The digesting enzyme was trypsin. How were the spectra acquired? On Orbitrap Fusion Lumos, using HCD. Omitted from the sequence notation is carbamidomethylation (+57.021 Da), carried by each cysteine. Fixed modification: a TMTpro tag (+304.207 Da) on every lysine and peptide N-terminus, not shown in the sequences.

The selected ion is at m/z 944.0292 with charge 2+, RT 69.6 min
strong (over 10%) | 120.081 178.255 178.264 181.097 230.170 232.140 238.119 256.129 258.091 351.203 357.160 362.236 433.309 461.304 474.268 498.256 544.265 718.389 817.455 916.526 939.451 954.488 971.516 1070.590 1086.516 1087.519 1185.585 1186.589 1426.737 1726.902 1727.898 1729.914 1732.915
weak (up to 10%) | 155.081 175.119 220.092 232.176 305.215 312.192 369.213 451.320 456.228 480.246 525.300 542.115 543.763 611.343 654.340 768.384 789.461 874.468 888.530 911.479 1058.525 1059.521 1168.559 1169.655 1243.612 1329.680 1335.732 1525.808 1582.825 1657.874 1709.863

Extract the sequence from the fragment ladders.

The neutral mass calculated from the precursor m/z 944.0292 and charge 2+ is 1886.044 Da.

Starting from water plus a proton (19.018), the y series reads from the C-terminus:
y1 175.119: +156.101 = R
y2 232.140: +57.021 = G
y4 474.268: +242.128 = maybe E + L/I; order not shown
y 874.468: +400.200 = a gap, left open
y 971.516: +97.048 = P
y 1169.655: +198.139 = perhaps V + V
y 1329.680: +160.025 = C(+57.02)
y 1426.737: +97.057 = P
y 1525.808: +99.071 = V
Going from the last y ion to the whole peptide (MH+): 361.24 = G with the terminal +304.21

b ladder, starting at 1.007 for a proton, read from the N-terminus:
b1 362.236: +361.229 = G with the terminal +304.21
b2 461.304: +99.068 = V
b4 718.389: +257.085 = maybe C(+57.02) + P, or E + Q; order not shown
b5 817.455: +99.066 = V
b6 916.526: +99.071 = V
b8 1070.590: +154.064 = maybe G + P; order not shown

From b 1070.590, y 874.468 and the neutral mass: 57.00 = G
From b 1070.590, y 474.268 and the neutral mass: 343.20 = a gap, left open

These singly charged ions give only part of the sequence: GVPCVVPG(343.20 Da)(242.128 Da)GR.

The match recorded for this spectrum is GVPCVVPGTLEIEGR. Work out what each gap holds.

Gap 343.20 -> TLE (343.174)
Gap 242.128 -> IE (242.127)
The whole peptide comes to 1886.026 Da, against 1886.044 measured.

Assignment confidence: 90%
Ions assigned: 175.119 y1, 232.140 y2, 474.268 y4, 874.468 y8, 971.516 y9, 1169.655 y11, 1329.680 y12, 1426.737 y13, 1525.808 y14, 362.236 b1, 461.304 b2, 718.389 b4, 817.455 b5, 916.526 b6, 1070.590 b8, 954.488 y9-NH3, 433.309 a2, 789.461 a5, 888.530 a6, 155.081 PG internal, 238.119 PGT-H2O internal, 256.129 PGT internal, 258.091 PC internal, 357.160 VPC internal, 369.213 PGTL internal, 456.228 VPCV internal, 498.256 PGTLE internal, 611.343 PGTLEI internal, 305.215 intact tag